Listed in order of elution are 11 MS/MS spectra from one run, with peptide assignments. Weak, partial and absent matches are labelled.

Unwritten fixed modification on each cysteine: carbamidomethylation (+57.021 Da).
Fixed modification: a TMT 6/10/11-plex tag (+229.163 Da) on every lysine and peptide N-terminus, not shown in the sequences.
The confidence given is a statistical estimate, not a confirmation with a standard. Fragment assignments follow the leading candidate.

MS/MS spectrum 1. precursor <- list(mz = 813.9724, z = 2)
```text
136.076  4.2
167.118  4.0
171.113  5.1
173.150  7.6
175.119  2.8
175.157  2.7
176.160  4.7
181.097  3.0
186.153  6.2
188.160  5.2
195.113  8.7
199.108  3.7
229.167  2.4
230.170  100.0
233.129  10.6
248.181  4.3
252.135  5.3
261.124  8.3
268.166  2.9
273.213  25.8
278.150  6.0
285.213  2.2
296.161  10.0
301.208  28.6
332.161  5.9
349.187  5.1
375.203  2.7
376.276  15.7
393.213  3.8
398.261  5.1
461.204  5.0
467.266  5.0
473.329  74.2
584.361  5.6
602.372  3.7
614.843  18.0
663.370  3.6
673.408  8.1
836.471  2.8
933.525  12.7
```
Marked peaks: 376.276 is y1 +K, 473.329 is y2 +P, 602.372 is y3 +E, 673.408 is y4 +A, 836.471 is y5 +Y, 933.525 is y6 +P, 467.266 is y6^2, 614.843 is y9^2 +PPT, 663.370 is y10^2 +P, 301.208 is b1 +A, 398.261 is b2 +P, 584.361 is y3-H2O, 273.213 is a1, 167.118 is internal PP-CO, 171.113 is internal PT-CO, 181.097 is internal PT-H2O, 195.113 is internal PP, 199.108 is internal PT, 233.129 is internal PY-CO, 261.124 is internal PY, 278.150 is internal PPT-H2O, 296.161 is internal PPT, 332.161 is internal PYA, 393.213 is internal PPPT, 461.204 is internal PYAE, 136.076 is imm. Y, 230.170 is cleaved tag
Interpretation: APPPTPYAEPK isolated at M+1 99%
Measured neutral mass: 1625.930 Da (M+1 peak); Stretches of unproven order: P3-T5

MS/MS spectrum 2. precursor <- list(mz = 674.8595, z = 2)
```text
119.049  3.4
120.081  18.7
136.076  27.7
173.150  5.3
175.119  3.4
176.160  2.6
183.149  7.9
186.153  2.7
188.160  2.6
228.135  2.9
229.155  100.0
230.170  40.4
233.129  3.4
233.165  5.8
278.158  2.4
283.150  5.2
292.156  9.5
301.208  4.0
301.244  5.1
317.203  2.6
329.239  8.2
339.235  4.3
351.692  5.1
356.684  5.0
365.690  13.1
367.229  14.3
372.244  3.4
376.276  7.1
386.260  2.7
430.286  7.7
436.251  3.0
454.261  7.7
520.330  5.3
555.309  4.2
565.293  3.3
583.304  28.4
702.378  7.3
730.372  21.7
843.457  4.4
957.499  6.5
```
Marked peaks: 229.155 is y2 +PI, 367.229 is b1 +H, 454.261 is b2 +S, 583.304 is b3 +E, 730.372 is b4 +F, 365.690 is b4^2, 843.457 is b5 +I, 957.499 is b6 +N, 436.251 is b2-H2O, 565.293 is b3-H2O, 356.684 is b4-H2O^2, 339.235 is a1, 555.309 is a3, 702.378 is a4, 228.135 is internal IN, 120.081 is imm. F, 136.076 is imm. Y, 230.170 is cleaved tag
Interpretation: HSEFINYPI 99%
Measured neutral mass: 1347.704 Da; Stretches of unproven order: P8-I9

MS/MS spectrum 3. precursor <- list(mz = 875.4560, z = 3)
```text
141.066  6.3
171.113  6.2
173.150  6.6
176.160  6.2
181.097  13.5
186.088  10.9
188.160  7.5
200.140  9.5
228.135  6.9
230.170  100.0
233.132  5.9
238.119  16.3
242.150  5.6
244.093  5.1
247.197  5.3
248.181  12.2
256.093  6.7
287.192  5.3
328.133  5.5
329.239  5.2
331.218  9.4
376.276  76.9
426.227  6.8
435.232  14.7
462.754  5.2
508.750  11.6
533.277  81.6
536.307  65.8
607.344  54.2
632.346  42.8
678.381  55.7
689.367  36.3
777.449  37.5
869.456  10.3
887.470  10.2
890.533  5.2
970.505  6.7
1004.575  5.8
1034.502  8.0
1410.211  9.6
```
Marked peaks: 376.276 is y1 +K, 536.307 is y2 +C, 607.344 is y3 +A, 678.381 is y4 +A, 777.449 is y5 +V, 890.533 is y6 +I, 1004.575 is y7 +N, 331.218 is b1 +T, 533.277 is b3 +SD, 632.346 is b4 +V, 689.367 is b5 +G, 887.470 is b7 +PT, 1034.502 is b8 +M[Oxidation], 970.505 is b8-CH4SO, 171.113 is internal VA, 186.088 is internal AN, 200.140 is internal NI-CO, 228.135 is internal NI, 242.150 is internal LQ, 244.093 is internal QD, 230.170 is cleaved tag
Interpretation: TSDVGPTM[Oxidation]LQDGTANIVAACK isolated at M+1 99%
Measured neutral mass: 2623.346 Da (M+1 peak); Stretches of unproven order: S2-D3, P6-T7, L9-A14

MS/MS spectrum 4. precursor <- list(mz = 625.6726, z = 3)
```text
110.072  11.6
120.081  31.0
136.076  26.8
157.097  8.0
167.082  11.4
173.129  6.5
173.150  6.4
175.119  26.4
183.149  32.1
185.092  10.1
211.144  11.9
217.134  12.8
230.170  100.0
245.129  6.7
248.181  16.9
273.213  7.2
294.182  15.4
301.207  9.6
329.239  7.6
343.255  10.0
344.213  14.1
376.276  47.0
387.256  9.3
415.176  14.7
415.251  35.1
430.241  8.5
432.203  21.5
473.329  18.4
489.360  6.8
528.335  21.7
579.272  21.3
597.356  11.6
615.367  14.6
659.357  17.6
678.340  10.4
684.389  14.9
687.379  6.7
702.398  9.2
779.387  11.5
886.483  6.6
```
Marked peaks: 175.119 is y1 +R, 432.203 is y3 +PC, 579.272 is y4 +F, 678.340 is y5 +V, 779.387 is y6 +T, 344.213 is b1 +N, 415.251 is b2 +A, 528.335 is b3 +L, 615.367 is b4 +S, 702.398 is b5 +S, 886.483 is b7 +PS, 415.176 is y3-NH3, 597.356 is b4-H2O, 684.389 is b5-H2O, 387.256 is a2, 120.081 is imm. F, 230.170 is cleaved tag
Interpretation: NALSSPSPLTVFPCR 99%
Protein: Rieske domain-containing protein (EMIHUDRAFT_432789, R1BIT6); Measured neutral mass: 1873.996 Da; Stretches of unproven order: P6-S7, P8-L9, P13-C14

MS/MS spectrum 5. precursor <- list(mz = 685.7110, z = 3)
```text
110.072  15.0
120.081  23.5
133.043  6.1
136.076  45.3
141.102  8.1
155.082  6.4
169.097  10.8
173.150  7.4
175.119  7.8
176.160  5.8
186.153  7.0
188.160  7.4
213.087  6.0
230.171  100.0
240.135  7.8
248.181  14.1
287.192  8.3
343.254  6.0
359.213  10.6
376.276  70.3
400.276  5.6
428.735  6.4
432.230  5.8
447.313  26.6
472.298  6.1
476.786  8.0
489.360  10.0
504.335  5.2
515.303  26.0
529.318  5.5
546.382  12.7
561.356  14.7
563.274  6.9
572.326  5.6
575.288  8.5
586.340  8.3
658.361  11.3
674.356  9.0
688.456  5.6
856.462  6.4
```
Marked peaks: 376.276 is y1 +K, 489.360 is y2 +L, 688.456 is y4 +AQ, 476.786 is y6^2 +LE[Cation:Na], 287.192 is b1 +G, 400.276 is b2 +L, 515.303 is b3 +D, 586.340 is b4 +A, 120.081 is imm. F, 230.171 is cleaved tag
Interpretation: GLDAFPGTDLEAQLK + a sodium ion in place of a proton (+21.982 Da) (site open) 90%
Measured neutral mass: 2054.111 Da

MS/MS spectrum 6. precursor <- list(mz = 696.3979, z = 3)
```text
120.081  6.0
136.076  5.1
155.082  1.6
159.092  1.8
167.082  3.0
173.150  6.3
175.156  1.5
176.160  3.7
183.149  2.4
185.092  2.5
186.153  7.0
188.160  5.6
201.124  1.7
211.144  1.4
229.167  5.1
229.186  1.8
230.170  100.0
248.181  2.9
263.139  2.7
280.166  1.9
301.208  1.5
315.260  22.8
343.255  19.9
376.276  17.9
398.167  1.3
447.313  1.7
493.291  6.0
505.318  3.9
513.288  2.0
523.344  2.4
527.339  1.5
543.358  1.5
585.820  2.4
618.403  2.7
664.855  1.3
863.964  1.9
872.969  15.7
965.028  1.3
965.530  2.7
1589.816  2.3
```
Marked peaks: no ion series assigned
Interpretation: unknown
Measured neutral mass: 2086.172 Da

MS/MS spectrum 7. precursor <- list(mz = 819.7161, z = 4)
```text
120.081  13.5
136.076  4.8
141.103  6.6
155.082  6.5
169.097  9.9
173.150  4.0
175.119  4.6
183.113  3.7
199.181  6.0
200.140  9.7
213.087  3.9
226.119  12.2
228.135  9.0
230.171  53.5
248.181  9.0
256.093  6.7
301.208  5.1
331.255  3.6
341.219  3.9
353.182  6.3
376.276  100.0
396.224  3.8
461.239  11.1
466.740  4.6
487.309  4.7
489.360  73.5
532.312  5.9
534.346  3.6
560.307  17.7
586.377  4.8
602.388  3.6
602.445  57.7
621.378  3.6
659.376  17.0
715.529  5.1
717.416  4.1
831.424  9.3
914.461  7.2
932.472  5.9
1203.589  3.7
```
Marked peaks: 376.276 is y1 +K, 489.360 is y2 +I, 602.445 is y3 +L, 715.529 is y4 +I, 301.208 is b1 +A, 461.239 is b2 +C, 560.307 is b3 +V, 659.376 is b4 +V, 831.424 is b6 +GD, 932.472 is b7 +T, 1203.589 is b10 +VGD, 914.461 is b7-H2O, 532.312 is a3, 141.103 is internal PA-CO, 155.082 is internal GP, 169.097 is internal PA, 200.140 is internal LN-CO, 213.087 is internal DP, 226.119 is internal GPA, 228.135 is internal LN, 341.219 is internal LNI, 396.224 is internal PALN, 602.388 is internal PFK, 717.416 is internal DPFK, 120.081 is imm. F, 230.171 is cleaved tag
Interpretation: ACVVGDTVGDPFKDTSGPALNILIK isolated at M+1 90%
Measured neutral mass: 3274.835 Da (M+1 peak); Stretches of unproven order: G5-D6, V8-D10, P11-N21

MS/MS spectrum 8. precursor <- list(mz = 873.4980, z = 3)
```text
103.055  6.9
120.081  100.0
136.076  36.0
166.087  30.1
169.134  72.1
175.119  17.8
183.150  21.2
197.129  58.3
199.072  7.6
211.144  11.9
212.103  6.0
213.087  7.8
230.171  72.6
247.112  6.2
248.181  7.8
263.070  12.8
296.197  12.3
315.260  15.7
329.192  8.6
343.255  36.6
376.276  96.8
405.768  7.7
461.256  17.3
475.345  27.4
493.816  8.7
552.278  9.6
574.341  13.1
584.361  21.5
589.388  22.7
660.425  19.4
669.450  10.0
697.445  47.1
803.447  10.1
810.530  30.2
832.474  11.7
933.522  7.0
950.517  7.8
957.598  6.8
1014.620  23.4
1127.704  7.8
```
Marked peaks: 376.276 is y1 +K, 475.345 is y2 +V, 589.388 is y3 +N, 660.425 is y4 +A, 832.474 is y6 +GD, 933.522 is y7 +T, 343.255 is b1 +L, 584.361 is b4 +PSG, 697.445 is b5 +L, 810.530 is b6 +I, 957.598 is b7 +F, 1014.620 is b8 +G, 1127.704 is b9 +L, 315.260 is a1, 669.450 is a5, 169.134 is internal PV-CO, 183.150 is internal LP-CO, 197.129 is internal PV, 211.144 is internal LP, 247.112 is internal VM[Oxidation], 263.070 is internal M[Oxidation]D, 296.197 is internal PVV, 120.081 is imm. F, 230.171 is cleaved tag
Interpretation: LPSGLIFGLPVVM[Oxidation]DTGDANVK isolated at M+1 98%
Protein: sulfate adenylyltransferase (EMIHUDRAFT_415495, R1DAZ7); Measured neutral mass: 2617.472 Da (M+1 peak); Stretches of unproven order: P2-G4, P10-D14, G16-D17

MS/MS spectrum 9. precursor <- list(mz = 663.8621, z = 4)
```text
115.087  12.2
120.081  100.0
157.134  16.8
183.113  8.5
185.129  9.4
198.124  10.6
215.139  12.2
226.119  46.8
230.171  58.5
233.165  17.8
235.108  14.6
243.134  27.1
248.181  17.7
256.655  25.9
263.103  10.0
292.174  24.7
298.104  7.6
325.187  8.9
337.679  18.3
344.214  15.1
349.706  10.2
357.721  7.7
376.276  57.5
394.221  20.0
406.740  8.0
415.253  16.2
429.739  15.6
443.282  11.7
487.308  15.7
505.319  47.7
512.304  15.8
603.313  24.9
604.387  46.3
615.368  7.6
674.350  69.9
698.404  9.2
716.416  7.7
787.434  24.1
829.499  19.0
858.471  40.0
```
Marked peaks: 376.276 is y1 +K, 505.319 is y2 +E, 604.387 is y3 +V, 829.499 is y5 +PQ, 415.253 is y5^2, 344.214 is b1 +N, 443.282 is b2 +V, 603.313 is b3 +C, 674.350 is b4 +A, 787.434 is b5 +L, 858.471 is b6 +A, 487.308 is y2-H2O, 357.721 is y4-H2O^2, 406.740 is y5-NH3^2, 157.134 is internal AL-CO, 185.129 is internal AL, 198.124 is internal PQ-CO, 215.139 is internal LE-CO, 226.119 is internal PQ, 235.108 is internal DF-CO, 243.134 is internal LE, 263.103 is internal DF, 325.187 is internal PQV, 120.081 is imm. F, 230.171 is cleaved tag
Interpretation: NVCALALEADFIEFPQVEK isolated at M+1 99%
Measured neutral mass: 2651.419 Da (M+1 peak); Stretches of unproven order: L7-F14, P15-Q16

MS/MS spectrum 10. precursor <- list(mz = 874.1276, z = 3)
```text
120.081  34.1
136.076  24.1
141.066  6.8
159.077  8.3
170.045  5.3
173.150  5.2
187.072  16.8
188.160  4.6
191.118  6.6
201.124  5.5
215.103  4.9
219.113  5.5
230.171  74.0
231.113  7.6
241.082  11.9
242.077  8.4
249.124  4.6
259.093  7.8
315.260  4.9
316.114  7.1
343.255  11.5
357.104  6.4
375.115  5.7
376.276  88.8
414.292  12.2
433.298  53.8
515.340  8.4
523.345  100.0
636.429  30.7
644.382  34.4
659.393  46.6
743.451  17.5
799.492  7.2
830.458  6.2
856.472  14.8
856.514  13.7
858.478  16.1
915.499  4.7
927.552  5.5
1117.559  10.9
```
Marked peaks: 376.276 is y1 +K, 523.345 is y2 +F, 636.429 is y3 +I, 799.492 is y4 +Y, 856.514 is y5 +G, 927.552 is y6 +A, 343.255 is b1 +L, 414.292 is b2 +A, 515.340 is b3 +T, 644.382 is b4 +E, 743.451 is b5 +V, 858.478 is b6 +D, 915.499 is b7 +G, 1117.559 is b9 +SD, 315.260 is a1, 159.077 is internal GE-CO, 187.072 is internal GE, 191.118 is internal FA-CO, 215.103 is internal VD, 219.113 is internal FA, 241.082 is internal EE-H2O, 259.093 is internal EE, 316.114 is internal GEE, 375.115 is internal DGSD, 120.081 is imm. F, 136.076 is imm. Y, 230.171 is cleaved tag
Interpretation: LATEVDGSDLGEEFAGYIFK isolated at M+1 99%
Measured neutral mass: 2619.361 Da (M+1 peak); Stretches of unproven order: S8-D9, L10-F14

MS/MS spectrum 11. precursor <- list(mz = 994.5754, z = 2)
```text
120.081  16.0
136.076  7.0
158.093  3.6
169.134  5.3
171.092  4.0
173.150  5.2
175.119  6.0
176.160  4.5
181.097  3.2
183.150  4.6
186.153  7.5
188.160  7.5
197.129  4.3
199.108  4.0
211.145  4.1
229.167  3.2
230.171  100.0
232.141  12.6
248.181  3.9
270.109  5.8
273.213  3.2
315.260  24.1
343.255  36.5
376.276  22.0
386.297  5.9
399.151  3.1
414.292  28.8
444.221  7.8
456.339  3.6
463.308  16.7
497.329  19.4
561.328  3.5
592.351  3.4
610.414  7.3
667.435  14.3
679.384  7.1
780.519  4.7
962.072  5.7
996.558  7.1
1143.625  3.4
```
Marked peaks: 376.276 is y1 +K, 463.308 is y2 +S, 592.351 is y3 +E, 679.384 is y4 +S, 996.558 is y7 +GFL, 1143.625 is y8 +F, 343.255 is b1 +L, 414.292 is b2 +A, 561.328 is b3 +M[Oxidation], 497.329 is b3-CH4SO, 610.414 is b4-CH4SO, 667.435 is b5-CH4SO, 780.519 is b6-CH4SO, 315.260 is a1, 386.297 is a2, 962.072 is precursor-CH4SO^2, 120.081 is imm. F, 230.171 is cleaved tag
Interpretation: LAM[Oxidation]LGLFGFLSESK isolated at M+1 99%
Protein: Light harvesting protein (Lhcf14, R1EIA6); Measured neutral mass: 1987.136 Da (M+1 peak); Stretches of unproven order: L4-L6, G8-L10

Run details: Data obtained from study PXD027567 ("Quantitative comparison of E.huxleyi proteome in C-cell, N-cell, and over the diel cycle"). Sample from Emiliania huxleyi. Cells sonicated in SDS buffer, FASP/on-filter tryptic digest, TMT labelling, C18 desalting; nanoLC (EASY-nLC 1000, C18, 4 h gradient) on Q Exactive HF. The sample was digested using trypsin. The peptide ions were fragmented by HCD; the mass spectrometer was Q Exactive HF.